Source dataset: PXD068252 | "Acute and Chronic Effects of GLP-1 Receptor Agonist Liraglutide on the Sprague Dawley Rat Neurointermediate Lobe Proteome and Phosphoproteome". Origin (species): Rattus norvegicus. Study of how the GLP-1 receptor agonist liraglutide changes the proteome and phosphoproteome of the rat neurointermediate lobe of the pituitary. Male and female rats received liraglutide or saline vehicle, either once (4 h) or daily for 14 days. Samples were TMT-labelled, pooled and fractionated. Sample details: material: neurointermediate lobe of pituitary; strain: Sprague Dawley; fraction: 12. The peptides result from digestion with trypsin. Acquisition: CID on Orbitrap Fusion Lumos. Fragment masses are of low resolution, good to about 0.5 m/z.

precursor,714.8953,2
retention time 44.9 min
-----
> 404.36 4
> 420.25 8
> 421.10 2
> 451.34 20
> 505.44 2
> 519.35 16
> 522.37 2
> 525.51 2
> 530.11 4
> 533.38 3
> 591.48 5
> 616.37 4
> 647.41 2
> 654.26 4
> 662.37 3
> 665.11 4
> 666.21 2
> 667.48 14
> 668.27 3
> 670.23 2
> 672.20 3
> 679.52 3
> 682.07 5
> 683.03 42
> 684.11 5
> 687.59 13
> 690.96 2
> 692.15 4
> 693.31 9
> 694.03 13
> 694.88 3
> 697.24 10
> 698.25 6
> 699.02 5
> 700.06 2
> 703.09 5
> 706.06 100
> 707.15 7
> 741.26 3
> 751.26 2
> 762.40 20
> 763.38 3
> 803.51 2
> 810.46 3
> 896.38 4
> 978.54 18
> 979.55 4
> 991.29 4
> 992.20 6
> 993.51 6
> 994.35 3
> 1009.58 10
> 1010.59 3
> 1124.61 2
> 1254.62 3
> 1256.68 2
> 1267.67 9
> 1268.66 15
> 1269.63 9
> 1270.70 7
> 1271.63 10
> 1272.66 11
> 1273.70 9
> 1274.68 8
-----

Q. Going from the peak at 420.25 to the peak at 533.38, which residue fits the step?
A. The distance between the peaks is 113.13, which fits the residue mass of leucine or isoleucine (L/I), 113.08.

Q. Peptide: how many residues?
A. The peptide is 7 residues long.

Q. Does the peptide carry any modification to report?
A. Yes, it is modified: a TMTpro tag on the N-terminus and a TMTpro tag on K7.

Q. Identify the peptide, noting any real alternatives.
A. [TMTpro]-DLNDTDK[TMTpro]
Conf.: 90%
Not ruled out: n/a

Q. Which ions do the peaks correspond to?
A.
451.34 y1
667.48 y3
1009.58 y6
420.25 b1
533.38 b2
647.41 b3
762.40 b4
978.54 b6
706.06 parent-H2O++
421.10 b1 13C
763.38 b4 13C
979.55 b6 13C
1010.59 y6 13C

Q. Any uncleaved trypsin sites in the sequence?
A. No.

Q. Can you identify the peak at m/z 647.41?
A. Identity of m/z 647.41: b3 - the first 3 residues (DLN), charge 1+.

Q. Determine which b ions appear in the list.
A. b1, b2, b3, b4 and b6.